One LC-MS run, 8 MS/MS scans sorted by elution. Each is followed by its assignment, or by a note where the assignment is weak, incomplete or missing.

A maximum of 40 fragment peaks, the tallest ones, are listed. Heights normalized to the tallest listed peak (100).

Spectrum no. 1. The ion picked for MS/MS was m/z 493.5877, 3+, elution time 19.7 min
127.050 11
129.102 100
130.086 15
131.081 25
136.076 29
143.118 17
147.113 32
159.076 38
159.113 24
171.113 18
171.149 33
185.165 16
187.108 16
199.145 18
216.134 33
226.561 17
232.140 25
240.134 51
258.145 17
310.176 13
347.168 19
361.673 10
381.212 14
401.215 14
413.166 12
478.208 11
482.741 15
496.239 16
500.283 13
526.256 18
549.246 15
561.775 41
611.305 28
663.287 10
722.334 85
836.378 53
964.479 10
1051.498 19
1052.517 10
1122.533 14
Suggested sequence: ASVVASKKPEDAYN (prob. 90%)
PTMs: none | Precursor mass error: -0.0 ppm | Share of listed intensity explained: 38% | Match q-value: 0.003
Marked peaks: 836.378 [y7]; 964.479 [y8 +K]; 482.741 [y8^2+]; 1051.498 [y9 +S]; 526.256 [y9^2+]; 1122.533 [y10 +A]; 561.775 [y10^2+]; 611.305 [y11^2+ +V]; 159.076 [b2 +AS]; 258.145 [b3 +V]; 240.134 [b3-H2O]; 131.081 [a2]; 413.166 [internal PEDA]; 136.076 [imm. Y]

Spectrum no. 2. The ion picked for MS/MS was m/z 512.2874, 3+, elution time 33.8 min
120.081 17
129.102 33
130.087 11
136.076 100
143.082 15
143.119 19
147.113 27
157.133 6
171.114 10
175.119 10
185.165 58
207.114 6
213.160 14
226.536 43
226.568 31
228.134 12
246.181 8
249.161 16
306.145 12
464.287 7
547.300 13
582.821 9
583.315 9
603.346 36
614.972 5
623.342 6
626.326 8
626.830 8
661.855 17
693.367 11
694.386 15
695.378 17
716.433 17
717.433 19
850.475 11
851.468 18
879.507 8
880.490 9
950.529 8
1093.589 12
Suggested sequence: unidentified

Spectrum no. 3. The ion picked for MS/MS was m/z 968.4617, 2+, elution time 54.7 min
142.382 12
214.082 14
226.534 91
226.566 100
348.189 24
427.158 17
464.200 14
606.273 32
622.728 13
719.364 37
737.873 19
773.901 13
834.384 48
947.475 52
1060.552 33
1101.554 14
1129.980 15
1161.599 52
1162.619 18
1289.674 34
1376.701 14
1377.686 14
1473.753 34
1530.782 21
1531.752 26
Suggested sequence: SSGSSGPSGATIIDIEQ[Deamidated]NSK (prob. 95%)
PTMs: deamidation on Q17 | Precursor mass error: +1.0 ppm | Share of listed intensity explained: 52% | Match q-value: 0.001
Marked peaks: 348.189 [y3 +NSK]; 606.273 [y5 +EQ[Deamidated]]; 719.364 [y6 +I]; 834.384 [y7 +D]; 947.475 [y8 +I]; 1060.552 [y9 +I]; 1161.599 [y10 +T]; 1289.674 [y12 +GA]; 1376.701 [y13 +S]; 1473.753 [y14 +P]; 1530.782 [y15 +G]; 214.082 [b3-H2O]

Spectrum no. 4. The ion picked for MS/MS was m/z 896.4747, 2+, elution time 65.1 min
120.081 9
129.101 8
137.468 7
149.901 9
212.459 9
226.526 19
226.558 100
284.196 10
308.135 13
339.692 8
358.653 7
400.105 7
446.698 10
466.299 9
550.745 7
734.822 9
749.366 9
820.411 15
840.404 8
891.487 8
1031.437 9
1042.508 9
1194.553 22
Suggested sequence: VAILTVSDTAAADTSLDK as its M+1 isotope (prob. 60%)
Marked peaks: 749.366 [y7]; 820.411 [y8 +A]; 1194.553 [y12]; 284.196 [b3 +VAI]; 129.101 [y1-H2O]

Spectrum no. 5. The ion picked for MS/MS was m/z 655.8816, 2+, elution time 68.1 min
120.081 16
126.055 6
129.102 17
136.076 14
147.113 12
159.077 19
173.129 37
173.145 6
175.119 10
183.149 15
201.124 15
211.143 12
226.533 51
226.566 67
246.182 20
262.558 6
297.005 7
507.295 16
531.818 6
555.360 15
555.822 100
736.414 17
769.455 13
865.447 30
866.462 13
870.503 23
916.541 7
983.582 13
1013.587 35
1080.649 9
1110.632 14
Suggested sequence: TGAPLTDVPGLIR as its M+1 isotope (prob. 99%)
PTMs: none | Share of listed intensity explained: 17% | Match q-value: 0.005
Marked peaks: 175.119 [y1 +R]; 555.360 [y5]; 769.455 [y7 +DV]; 870.503 [y8 +T]; 983.582 [y9 +L]; 1080.649 [y10 +P]; 159.077 [b2 +TG]; 531.818 [y10-H2O^2+]

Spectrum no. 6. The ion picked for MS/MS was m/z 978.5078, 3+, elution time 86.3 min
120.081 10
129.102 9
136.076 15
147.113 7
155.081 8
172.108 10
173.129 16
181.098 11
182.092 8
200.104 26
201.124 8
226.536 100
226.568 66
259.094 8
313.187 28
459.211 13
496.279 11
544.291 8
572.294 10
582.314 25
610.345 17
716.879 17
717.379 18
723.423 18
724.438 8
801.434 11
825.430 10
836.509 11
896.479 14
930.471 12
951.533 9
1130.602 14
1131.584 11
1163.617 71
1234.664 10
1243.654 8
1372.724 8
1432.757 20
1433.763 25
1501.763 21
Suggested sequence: no reliable match

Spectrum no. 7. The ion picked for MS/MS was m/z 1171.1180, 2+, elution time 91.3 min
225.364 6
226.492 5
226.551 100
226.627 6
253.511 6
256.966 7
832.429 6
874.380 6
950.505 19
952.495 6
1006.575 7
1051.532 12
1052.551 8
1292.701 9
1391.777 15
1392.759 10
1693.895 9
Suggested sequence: SFLDNATSIVQLTPHLGEEIR as its M+1 isotope (prob. 60%)
Marked peaks: 950.505 [y8]; 1051.532 [y9 +T]; 1292.701 [y11 +QL]; 1391.777 [y12 +V]

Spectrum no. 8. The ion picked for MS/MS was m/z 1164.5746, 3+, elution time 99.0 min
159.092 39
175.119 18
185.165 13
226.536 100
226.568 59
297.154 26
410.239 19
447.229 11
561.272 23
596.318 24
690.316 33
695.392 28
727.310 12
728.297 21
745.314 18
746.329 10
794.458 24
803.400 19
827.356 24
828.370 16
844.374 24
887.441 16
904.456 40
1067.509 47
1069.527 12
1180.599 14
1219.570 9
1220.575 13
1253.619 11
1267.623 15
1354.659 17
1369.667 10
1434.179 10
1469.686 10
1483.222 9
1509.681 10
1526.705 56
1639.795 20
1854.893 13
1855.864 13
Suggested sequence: not identified

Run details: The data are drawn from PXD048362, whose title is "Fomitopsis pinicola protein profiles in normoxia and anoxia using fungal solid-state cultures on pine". The sample under study is from Fomitopsis pinicola. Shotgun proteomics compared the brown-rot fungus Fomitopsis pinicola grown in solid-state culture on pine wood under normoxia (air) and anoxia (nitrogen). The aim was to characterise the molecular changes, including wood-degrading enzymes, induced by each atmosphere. Enzyme used for proteolysis: trypsin. The instrument was Orbitrap Exploris 480.